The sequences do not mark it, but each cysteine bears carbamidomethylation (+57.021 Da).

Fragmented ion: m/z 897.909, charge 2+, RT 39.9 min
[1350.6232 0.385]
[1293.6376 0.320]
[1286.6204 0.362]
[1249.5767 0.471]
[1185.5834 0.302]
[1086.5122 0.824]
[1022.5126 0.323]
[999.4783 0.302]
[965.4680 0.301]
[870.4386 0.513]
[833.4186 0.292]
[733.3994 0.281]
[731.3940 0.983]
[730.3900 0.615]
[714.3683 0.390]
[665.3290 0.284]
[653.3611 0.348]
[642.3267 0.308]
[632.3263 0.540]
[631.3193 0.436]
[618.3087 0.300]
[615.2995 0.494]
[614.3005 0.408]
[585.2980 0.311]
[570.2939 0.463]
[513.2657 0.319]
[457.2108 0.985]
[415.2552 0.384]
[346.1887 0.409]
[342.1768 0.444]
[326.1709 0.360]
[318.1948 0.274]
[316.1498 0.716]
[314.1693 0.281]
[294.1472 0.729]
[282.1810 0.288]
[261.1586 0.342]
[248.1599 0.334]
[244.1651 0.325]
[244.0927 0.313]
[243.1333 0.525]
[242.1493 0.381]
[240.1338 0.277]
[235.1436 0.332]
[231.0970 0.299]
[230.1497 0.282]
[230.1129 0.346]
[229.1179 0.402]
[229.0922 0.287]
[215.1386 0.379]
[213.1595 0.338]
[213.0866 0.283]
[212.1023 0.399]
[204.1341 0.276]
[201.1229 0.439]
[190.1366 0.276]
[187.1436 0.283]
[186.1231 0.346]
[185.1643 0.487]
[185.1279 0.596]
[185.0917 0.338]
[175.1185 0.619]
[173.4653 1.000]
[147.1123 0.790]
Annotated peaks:
y1: 147.1123
y2-CH4SO: 230.1497
y2: 294.1472
b3: 316.1498
y3: 457.2108
y4: 570.2939
y8: 870.4386
y9: 999.4783
y10-CH4SO: 1022.5126
y10: 1086.5122
y11-CH4SO: 1185.5834
y11: 1249.5767
y12-CH4SO: 1286.6204
y12: 1350.6232
Assignment: SDLETYSEGSGVIYM[+15.9949]K
ID confidence: 0.98
Alternatives: none in contention
Modifications: oxidation on M15
Formula: C77H119N17O30S
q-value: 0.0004
Measured neutral mass: 1793.803 Da

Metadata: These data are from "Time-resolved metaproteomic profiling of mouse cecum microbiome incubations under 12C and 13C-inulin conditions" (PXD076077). Digestion: trypsin. Precursors were fragmented using HCD; instrument: Orbitrap Fusion.